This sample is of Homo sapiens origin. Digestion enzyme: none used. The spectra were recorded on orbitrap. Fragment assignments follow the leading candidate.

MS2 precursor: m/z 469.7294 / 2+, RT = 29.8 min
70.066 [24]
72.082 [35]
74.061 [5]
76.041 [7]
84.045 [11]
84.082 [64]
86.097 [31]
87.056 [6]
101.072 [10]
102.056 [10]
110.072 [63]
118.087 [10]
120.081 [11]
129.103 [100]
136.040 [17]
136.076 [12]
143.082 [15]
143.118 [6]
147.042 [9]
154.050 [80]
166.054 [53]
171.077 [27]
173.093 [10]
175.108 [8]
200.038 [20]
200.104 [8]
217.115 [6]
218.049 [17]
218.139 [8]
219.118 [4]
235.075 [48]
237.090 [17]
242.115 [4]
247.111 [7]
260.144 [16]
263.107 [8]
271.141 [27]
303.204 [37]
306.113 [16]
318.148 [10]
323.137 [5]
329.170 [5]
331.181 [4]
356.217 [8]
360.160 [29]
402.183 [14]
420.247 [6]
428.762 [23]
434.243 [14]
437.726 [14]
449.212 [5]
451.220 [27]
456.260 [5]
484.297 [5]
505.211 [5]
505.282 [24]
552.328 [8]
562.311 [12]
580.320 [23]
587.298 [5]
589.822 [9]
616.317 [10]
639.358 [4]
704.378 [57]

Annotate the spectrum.
y1 118.087; y2 175.108; y3 303.204; y4 434.243; y5 505.282; y7 704.378; b2 235.075; b3 306.113; b5 505.211; y6-17 616.317; b2-64 171.077; b3-64 242.115; b8-18(2+) 402.183; parent-64(2+) 437.726; int AQA 271.141; int AMK 331.181; immonium V 72.082; immonium Q-17 84.045; immonium K-17 84.082; immonium Q 101.072

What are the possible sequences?
- SM(ox)AQAMKGV (confidence 0.90)

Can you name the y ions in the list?
y1, y2, y3, y4, y5 and y7.

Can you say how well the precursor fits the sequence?
Expected m/z 469.7253; deviation +8.6 ppm.

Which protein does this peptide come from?
Charged multivesicular body protein 2a (CHMP2A, O43633), residues 98 to 106.

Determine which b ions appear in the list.
b2, b3 and b5.